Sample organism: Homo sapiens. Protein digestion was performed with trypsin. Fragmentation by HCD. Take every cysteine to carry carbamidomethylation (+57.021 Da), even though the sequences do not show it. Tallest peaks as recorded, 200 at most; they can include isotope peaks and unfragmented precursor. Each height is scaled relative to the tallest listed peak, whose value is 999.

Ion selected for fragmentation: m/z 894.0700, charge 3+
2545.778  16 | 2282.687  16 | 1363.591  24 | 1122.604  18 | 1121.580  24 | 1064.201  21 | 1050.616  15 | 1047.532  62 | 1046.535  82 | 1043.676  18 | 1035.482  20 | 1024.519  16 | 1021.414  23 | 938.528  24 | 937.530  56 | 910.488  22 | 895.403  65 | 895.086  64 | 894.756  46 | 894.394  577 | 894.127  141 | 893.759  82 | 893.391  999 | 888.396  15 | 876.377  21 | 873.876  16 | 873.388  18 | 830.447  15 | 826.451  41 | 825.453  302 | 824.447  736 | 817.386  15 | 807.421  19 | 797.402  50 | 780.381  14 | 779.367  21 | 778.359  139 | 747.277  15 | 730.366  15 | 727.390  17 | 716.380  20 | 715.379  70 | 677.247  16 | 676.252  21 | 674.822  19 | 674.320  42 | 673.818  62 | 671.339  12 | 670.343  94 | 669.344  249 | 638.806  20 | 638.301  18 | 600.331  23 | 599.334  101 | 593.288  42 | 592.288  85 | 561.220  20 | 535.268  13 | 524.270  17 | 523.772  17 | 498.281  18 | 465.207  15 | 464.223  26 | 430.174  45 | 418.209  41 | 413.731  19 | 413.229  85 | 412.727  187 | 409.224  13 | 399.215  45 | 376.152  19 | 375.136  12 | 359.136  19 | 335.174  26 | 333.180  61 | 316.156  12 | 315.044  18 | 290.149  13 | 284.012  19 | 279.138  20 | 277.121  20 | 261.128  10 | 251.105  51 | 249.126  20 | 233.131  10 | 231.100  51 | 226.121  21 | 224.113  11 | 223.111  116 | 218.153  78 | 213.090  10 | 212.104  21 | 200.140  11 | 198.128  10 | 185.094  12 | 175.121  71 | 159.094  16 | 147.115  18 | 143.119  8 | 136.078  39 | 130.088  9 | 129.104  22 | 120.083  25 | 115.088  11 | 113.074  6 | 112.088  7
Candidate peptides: {"[Acetyl]-AFQGRSYETTTDCPNLQPYFSR": "probable, 90%"}
Modified residues: acetylation on the N-terminus
Formula: C117H170N32O39S
Theoretical neutral mass: 2679.2024 Da
Matched intensity: 12%
Bonds covered: 9 of 21
Organism: Homo sapiens
Neutral mass: 2679.188 Da
Stretches of unproven order: A1-F2, Q3-T10, T11-C13, P18-Y19, F20-S21
Peak identities:
112.088  immonium R-NH3
120.083  immonium F
136.078  immonium Y
175.121  y1
233.131  a2
261.128  b2
335.174  y5++
409.224  y3
592.288  b10++
669.344  y5
670.343  y5 13C
780.381  y6-NH3
797.402  y6
888.396  prec-NH3+++
910.488  y7
1024.519  y8
1121.580  y9